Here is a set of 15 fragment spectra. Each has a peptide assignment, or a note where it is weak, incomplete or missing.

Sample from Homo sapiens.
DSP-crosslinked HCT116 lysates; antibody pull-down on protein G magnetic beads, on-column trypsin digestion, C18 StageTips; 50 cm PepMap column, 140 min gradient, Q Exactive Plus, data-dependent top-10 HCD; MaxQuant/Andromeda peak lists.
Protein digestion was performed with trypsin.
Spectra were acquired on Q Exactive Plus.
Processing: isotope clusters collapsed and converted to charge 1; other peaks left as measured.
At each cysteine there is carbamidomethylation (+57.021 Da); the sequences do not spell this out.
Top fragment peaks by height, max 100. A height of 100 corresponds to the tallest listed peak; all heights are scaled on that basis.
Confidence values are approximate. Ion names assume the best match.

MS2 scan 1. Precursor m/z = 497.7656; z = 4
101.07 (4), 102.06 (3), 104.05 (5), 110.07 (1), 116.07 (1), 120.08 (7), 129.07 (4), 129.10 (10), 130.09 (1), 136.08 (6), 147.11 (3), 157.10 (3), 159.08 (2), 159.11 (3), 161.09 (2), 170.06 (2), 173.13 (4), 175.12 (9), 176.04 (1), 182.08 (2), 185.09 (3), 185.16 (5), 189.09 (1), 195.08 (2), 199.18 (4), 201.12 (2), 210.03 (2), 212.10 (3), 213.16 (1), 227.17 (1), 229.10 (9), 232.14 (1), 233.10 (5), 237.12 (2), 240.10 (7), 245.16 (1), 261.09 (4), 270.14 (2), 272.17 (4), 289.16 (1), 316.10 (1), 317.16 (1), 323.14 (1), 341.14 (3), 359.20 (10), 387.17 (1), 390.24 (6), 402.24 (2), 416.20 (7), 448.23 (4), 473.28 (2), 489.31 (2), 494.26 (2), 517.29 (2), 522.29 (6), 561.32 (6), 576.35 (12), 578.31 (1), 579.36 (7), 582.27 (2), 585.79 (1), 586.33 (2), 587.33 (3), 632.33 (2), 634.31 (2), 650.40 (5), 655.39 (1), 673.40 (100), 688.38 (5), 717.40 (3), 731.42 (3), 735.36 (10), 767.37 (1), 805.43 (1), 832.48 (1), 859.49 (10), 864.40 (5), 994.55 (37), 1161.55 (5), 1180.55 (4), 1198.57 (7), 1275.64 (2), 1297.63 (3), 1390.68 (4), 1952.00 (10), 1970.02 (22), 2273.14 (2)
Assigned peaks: 175.12 (y1+), 390.24 (y3+), 489.31 (y4+), 245.16 (y4++), 576.35 (y5+), 673.40 (y6+), 859.49 (y8+), 587.33 (y11++), 655.39 (y6-H2O+), 240.10 (b2-NH3+), 1198.57 (b11-H2O+), 1297.63 (b12-H2O+), 101.07 (a1+)
Sequence: QQDSDKLNSLSVPSVSKR (prob. 90%)
Share of listed intensity explained: 35%
Species: Homo sapiens

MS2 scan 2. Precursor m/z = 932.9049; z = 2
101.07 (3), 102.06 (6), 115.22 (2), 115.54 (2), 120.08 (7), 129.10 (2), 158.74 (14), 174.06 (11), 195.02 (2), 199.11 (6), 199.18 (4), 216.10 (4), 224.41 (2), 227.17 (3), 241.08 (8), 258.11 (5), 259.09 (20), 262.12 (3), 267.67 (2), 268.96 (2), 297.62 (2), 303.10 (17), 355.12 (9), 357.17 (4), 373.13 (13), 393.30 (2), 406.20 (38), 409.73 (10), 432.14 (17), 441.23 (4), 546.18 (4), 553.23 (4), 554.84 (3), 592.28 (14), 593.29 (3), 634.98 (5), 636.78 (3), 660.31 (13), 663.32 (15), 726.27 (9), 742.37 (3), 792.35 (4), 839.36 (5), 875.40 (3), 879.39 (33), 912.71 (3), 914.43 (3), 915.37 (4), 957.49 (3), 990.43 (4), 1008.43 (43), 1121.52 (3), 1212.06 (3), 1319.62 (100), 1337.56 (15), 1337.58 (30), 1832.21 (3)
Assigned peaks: 406.20 (y4+), 592.28 (y5+), 663.32 (y6+), 879.39 (y8+), 1008.43 (y9+), 1121.52 (y10+), 1319.62 (y12+), 660.31 (y12++), 174.06 (b1+), 303.10 (b2+), 432.14 (b3+), 546.18 (b4+), 990.43 (y9-H2O+), 726.27 (b6-H2O+), 839.36 (b7-H2O+), 199.11 (int PT), 241.08 (int EE-H2O), 259.09 (int EE), 355.12 (int EEN-H2O), 373.13 (int EEN), 441.23 (int PTLE), 102.06 (Imm-E)
Sequence: [Acetyl]-MEENPTLESEAWGSSR (prob. 99%)
Share of listed intensity explained: 69%
Species: Homo sapiens

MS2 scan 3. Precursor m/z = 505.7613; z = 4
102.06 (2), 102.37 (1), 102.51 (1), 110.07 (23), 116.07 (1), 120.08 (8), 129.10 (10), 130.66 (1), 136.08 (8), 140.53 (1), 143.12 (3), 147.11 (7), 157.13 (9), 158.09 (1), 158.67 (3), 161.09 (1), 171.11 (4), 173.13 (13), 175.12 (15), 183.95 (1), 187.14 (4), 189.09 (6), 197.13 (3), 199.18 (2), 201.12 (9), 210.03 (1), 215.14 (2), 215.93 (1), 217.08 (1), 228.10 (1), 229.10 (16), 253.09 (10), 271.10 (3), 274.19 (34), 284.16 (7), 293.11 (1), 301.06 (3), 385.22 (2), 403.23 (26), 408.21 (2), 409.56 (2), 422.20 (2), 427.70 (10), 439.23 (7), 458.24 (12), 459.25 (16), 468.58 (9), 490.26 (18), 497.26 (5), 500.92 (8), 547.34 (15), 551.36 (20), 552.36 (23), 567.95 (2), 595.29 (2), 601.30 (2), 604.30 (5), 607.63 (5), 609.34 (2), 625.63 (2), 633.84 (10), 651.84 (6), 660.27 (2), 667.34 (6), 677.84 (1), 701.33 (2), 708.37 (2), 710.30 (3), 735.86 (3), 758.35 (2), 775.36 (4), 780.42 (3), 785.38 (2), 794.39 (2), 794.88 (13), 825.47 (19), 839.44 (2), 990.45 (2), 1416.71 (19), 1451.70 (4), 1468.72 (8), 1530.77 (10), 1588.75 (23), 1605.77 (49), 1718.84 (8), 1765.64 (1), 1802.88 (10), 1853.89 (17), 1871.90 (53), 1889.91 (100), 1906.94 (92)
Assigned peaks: 175.12 (y1+), 274.19 (y2+), 403.23 (y3+), 490.26 (y4+), 604.30 (y5+), 775.36 (y7+), 990.45 (y9+), 1468.72 (y13+), 1605.77 (y14+), 1718.84 (y15+), 1906.94 (y17+), 201.12 (b2+), 667.34 (b6+), 780.42 (b7+), 651.84 (b12++), 1416.71 (b13+), 1530.77 (b14+), 158.09 (y1-NH3+), 385.22 (y3-H2O+), 701.33 (y6-NH3+), 758.35 (y7-NH3+), 1451.70 (y13-NH3+), 1588.75 (y14-NH3+), 794.39 (y14-H2O++), 794.88 (y14-NH3++), 1802.88 (y16-NH3+), 1889.91 (y17-NH3+), 284.16 (b3-H2O+), 173.13 (a2+), 161.09 (int ST-CO), 187.14 (int TI-CO), 189.09 (int ST), 197.13 (int TI-H2O), 215.14 (int TI), 217.08 (int SE), 253.09 (int HD), 439.23 (int STIH), 102.06 (Imm-E), 110.07 (Imm-H)
Sequence: ISTIHDILHSQGNNSEVR (prob. 99%)
Share of listed intensity explained: 62%
Species: Homo sapiens

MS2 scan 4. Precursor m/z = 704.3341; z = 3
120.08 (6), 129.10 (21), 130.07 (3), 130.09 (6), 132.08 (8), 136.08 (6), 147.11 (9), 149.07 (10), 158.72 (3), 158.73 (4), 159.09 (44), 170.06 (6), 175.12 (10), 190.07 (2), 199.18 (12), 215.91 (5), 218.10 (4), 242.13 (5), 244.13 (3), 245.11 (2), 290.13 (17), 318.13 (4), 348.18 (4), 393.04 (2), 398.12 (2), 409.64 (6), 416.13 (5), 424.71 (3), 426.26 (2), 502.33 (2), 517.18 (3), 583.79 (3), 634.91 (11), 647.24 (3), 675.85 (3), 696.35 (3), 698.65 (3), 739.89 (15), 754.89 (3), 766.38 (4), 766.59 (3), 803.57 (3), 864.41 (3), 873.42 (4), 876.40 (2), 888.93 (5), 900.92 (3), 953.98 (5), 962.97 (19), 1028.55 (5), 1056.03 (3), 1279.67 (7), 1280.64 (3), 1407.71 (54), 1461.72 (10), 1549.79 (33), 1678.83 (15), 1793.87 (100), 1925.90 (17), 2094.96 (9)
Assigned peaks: 147.11 (y1+), 348.18 (y3+), 583.79 (y10++), 1279.67 (y11+), 675.85 (y12++), 739.89 (y13++), 1549.79 (y14+), 1678.83 (y15+), 1793.87 (y16+), 962.97 (y17++), 318.13 (b2+), 129.10 (y1-H2O+), 130.09 (y1-NH3+), 1461.72 (y13-NH3+), 888.93 (y16-NH3++), 873.42 (b15-H2O++), 290.13 (a2+), 698.65 (precursor-NH3+++), 120.08 (Imm-F), 159.09 (Imm-W)
Sequence: WMDEAQALDTADRFINSK (prob. 99%)
Share of listed intensity explained: 58%
Species: Homo sapiens

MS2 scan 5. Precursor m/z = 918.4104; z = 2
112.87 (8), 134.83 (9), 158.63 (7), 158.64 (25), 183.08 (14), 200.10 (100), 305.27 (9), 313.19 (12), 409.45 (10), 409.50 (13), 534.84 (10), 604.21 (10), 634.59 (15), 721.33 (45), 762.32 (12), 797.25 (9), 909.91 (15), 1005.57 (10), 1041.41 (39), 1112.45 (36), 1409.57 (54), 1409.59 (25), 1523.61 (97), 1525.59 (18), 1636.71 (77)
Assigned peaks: 1523.61 (y14+), 762.32 (y14++), 313.19 (b3+), 1409.57 (y13-NH3+), 909.91 (precursor-NH3++)
Sequence: KSPPEESNQNGGEGSYR (prob. 60%)

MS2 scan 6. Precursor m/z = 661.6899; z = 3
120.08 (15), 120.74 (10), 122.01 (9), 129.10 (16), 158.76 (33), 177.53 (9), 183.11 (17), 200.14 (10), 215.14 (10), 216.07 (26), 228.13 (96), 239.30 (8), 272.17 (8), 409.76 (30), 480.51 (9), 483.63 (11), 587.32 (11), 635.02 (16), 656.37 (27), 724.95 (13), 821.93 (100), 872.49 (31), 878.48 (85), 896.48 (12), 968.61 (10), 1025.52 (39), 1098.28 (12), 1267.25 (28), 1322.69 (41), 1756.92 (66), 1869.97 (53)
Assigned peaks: 896.48 (y8+), 1025.52 (y9+), 821.93 (y15++), 878.48 (y16++), 1869.97 (y17+), 228.13 (b2+), 200.14 (a2+), 120.08 (Imm-F)
Sequence: LNLGGDFIKESTATTFLR (prob. 90%)
Share of listed intensity explained: 48%
Species: Homo sapiens

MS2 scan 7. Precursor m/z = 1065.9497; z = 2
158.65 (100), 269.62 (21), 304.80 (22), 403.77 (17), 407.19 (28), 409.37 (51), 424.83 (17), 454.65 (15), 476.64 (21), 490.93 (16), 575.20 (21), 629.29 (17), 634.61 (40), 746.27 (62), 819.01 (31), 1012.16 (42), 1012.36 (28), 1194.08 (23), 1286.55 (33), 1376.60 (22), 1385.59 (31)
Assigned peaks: 1376.60 (y12+), 407.19 (b4+)
Sequence: FTTGTCSDSVVHSCDLCGK (prob. 60%)

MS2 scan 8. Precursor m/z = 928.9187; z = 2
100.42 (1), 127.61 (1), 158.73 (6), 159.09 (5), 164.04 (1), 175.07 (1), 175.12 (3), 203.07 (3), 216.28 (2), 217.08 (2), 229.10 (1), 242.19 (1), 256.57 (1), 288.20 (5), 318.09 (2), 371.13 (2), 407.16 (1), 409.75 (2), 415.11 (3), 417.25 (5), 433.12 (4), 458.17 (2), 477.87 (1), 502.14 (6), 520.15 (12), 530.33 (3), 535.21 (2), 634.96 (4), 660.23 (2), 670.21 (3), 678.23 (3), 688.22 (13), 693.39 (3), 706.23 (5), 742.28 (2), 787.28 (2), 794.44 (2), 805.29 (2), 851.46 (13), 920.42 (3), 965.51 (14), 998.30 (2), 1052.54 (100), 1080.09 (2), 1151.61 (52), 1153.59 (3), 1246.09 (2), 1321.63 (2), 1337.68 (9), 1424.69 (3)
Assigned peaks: 175.12 (y1+), 288.20 (y2+), 417.25 (y3+), 530.33 (y4+), 693.39 (y5+), 794.44 (y6+), 851.46 (y7+), 965.51 (y8+), 1052.54 (y9+), 1151.61 (y10+), 1337.68 (y11+), 203.07 (b2+), 318.09 (b3+), 433.12 (b4+), 520.15 (b5+), 706.23 (b6+), 805.29 (b7+), 415.11 (b4-H2O+), 502.14 (b5-H2O+), 688.22 (b6-H2O+), 787.28 (b7-H2O+), 175.07 (a2+), 678.23 (a6+), 159.09 (Imm-W)
Sequence: SDDDSWVSNGTYLELR (prob. 99%)
Share of listed intensity explained: 83%
Species: Homo sapiens

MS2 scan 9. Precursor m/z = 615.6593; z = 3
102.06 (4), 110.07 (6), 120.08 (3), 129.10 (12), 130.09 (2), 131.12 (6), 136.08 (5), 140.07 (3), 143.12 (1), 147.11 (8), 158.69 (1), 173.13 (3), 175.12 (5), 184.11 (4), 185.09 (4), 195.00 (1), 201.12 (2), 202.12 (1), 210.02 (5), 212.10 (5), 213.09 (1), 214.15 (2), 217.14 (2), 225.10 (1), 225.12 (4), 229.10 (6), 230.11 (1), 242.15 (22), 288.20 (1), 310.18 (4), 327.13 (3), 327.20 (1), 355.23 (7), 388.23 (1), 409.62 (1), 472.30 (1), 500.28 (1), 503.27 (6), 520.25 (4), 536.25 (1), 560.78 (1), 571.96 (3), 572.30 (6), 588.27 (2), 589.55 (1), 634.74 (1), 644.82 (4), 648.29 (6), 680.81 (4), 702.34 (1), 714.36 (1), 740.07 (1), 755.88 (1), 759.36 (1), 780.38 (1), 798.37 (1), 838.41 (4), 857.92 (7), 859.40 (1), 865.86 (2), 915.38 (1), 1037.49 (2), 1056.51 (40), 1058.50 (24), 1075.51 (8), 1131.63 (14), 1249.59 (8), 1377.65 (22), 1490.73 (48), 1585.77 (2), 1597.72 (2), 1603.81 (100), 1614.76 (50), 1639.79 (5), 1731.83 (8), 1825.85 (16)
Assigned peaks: 175.12 (y1+), 560.78 (y9++), 1249.59 (y10+), 1377.65 (y11+), 1490.73 (y12+), 1603.81 (y13+), 242.15 (b2+), 355.23 (b3+), 680.81 (y11-NH3++), 857.92 (y14-NH3++), 225.12 (b2-NH3+), 214.15 (a2+), 102.06 (Imm-E), 136.08 (Imm-Y)
Sequence: LQLLQEDYNRTPAQR (prob. 99%)
Share of listed intensity explained: 43%
Species: Homo sapiens

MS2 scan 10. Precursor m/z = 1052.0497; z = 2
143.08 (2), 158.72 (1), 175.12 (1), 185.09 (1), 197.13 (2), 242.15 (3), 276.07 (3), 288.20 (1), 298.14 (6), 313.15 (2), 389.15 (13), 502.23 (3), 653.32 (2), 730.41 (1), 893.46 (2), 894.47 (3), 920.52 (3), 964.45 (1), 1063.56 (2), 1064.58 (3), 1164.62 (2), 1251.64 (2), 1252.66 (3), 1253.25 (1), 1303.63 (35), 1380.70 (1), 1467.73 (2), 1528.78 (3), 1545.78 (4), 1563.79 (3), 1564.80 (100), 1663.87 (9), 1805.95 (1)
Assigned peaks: 175.12 (y1+), 1380.70 (y15+), 1467.73 (y16+), 1564.80 (y17+), 1563.79 (b16+), 1545.78 (b16-H2O+)
Sequence: QGQKPPSGDELLGGAKPGPGGR (prob. 60%)

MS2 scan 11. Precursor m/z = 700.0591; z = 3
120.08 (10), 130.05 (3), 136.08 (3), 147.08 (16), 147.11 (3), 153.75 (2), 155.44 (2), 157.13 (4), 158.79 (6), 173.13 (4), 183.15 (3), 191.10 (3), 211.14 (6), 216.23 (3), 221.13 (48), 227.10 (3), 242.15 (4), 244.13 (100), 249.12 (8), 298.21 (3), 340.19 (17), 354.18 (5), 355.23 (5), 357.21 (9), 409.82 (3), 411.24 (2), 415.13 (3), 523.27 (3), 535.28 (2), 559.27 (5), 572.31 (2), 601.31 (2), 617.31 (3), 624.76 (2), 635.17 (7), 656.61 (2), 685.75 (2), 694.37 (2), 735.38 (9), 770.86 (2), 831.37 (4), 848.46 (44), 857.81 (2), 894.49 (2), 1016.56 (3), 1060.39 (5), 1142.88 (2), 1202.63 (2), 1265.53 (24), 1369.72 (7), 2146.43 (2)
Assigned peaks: 147.08 (y1+), 244.13 (y2+), 357.21 (y3+), 572.31 (b5+), 735.38 (b6+), 848.46 (b7+), 1016.56 (b9+), 601.31 (b11++), 694.37 (b13++), 130.05 (y1-NH3+), 227.10 (y2-NH3+), 340.19 (y3-NH3+), 1369.72 (b13-H2O+), 183.15 (int LP-CO), 211.14 (int LP), 242.15 (int LQ), 354.18 (int PAGQ), 355.23 (int LLQ), 136.08 (Imm-Y)
Sequence: SRNITYLPAGQSVLLQLPQ (prob. 99%)
Share of listed intensity explained: 58%
Species: Homo sapiens

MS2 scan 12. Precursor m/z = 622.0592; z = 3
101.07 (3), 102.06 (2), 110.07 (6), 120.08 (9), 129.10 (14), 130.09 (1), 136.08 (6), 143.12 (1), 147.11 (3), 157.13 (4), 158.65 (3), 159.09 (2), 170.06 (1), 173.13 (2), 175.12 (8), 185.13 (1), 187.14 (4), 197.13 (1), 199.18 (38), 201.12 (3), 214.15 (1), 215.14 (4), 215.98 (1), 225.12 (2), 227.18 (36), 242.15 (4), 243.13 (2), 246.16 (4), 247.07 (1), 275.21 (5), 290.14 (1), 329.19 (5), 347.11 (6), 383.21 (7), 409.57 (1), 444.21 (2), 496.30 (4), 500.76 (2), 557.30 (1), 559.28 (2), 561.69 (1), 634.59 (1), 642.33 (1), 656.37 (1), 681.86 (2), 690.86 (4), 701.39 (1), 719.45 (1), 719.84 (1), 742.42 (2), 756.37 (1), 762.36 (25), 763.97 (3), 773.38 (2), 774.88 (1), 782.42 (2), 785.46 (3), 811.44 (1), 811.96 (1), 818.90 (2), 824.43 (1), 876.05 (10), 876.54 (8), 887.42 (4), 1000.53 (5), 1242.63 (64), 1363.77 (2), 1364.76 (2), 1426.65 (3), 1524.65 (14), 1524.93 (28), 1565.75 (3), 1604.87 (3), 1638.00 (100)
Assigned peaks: 147.11 (y1+), 275.21 (y2+), 719.45 (y12++), 1524.93 (y13+), 1638.00 (y14+), 876.05 (y15++), 227.18 (b2+), 129.10 (y1-H2O+), 130.09 (y1-NH3+), 199.18 (a2+), 173.13 (int IS-CO), 201.12 (int IS), 215.14 (int EL-CO), 225.12 (int EL-H2O), 243.13 (int EL), 101.07 (Imm-Q), 102.06 (Imm-E)
Sequence: ILISLRPQELVDVIKK (prob. 90%)
Share of listed intensity explained: 50%
Species: Homo sapiens

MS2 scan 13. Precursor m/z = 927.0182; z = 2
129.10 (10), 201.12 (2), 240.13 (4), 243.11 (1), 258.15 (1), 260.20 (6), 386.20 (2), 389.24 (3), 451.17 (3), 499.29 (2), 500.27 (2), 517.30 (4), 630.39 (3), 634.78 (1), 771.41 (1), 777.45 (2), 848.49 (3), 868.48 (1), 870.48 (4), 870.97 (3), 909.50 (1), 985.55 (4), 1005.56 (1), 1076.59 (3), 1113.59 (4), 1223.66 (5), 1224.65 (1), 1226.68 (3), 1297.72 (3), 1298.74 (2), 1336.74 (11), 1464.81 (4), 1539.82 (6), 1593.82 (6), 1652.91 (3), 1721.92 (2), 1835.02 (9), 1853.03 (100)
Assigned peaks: 260.20 (y2+), 389.24 (y3+), 517.30 (y4+), 630.39 (y5+), 777.45 (y6+), 848.49 (y7+), 985.55 (y8+), 1113.59 (y9+), 1226.68 (y10+), 1297.72 (y11+), 1539.82 (y13+), 1652.91 (y14+), 870.48 (y15++), 201.12 (b2+), 868.48 (b8+), 1005.56 (b9+), 1076.59 (b10+), 1223.66 (b11+), 1336.74 (b12+), 1464.81 (b13+), 1593.82 (b14+), 1721.92 (b15+), 499.29 (y4-H2O+), 500.27 (y4-NH3+), 1853.03 (precursor+), 386.20 (int QEK)
Sequence: ISINQALQHAFIQEKI (prob. 99%)
Share of listed intensity explained: 83%
Species: Homo sapiens

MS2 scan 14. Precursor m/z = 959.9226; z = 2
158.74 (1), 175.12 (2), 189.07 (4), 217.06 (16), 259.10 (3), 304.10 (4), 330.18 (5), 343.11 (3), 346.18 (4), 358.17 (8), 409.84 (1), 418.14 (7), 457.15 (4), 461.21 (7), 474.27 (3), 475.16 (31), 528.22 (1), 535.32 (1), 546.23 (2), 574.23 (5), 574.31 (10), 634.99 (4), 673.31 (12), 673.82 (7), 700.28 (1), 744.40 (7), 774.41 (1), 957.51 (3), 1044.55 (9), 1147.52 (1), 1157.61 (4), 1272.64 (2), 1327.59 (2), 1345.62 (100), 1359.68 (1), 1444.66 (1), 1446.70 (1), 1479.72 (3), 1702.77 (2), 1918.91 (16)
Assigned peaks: 175.12 (y1+), 744.40 (y6+), 1345.62 (y11+), 673.31 (y11++), 574.23 (b5+), 1327.59 (y11-H2O+)
Sequence: [Acetyl]-MEDGVYEPPDLTPEER (prob. 60%)

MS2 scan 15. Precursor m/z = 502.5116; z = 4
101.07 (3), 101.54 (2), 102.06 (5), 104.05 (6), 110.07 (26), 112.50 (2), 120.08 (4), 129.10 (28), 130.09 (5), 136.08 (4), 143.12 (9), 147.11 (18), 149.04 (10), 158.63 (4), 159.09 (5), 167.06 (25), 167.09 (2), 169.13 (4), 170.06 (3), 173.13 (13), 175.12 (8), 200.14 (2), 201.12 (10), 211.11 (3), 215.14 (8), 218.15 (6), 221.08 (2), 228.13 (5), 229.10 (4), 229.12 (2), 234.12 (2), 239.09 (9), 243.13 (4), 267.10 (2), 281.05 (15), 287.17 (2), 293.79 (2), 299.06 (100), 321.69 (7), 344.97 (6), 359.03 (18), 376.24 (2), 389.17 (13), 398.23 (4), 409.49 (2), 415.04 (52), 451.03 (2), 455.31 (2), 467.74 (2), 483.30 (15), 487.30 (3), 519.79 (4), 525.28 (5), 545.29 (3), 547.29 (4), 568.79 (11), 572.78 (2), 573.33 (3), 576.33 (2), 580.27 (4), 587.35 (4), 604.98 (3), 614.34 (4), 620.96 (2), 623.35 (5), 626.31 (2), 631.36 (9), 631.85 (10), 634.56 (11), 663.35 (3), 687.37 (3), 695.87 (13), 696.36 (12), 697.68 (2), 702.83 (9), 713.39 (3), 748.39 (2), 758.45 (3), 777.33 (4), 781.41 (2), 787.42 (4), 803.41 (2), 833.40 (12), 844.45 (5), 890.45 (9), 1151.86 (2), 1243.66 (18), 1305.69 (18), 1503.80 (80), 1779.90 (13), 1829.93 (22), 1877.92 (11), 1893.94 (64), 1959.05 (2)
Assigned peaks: 147.11 (y1+), 218.15 (y2+), 587.35 (y6+), 398.23 (y8++), 519.79 (y11++), 576.33 (y12++), 781.41 (y15++), 1779.90 (y17+), 890.45 (y17++), 1893.94 (y18+), 228.13 (b2+), 129.10 (y1-H2O+), 130.09 (y1-NH3+), 201.12 (y2-NH3+), 1829.93 (y18-CH4SO+), 211.11 (b2-NH3+), 200.14 (a2+), 104.05 (Imm-M), 110.07 (Imm-H)
Sequence: INM[Oxidation]AHLCIVGSHAVNGVAK (prob. 99%)
Share of listed intensity explained: 26%
Species: Homo sapiens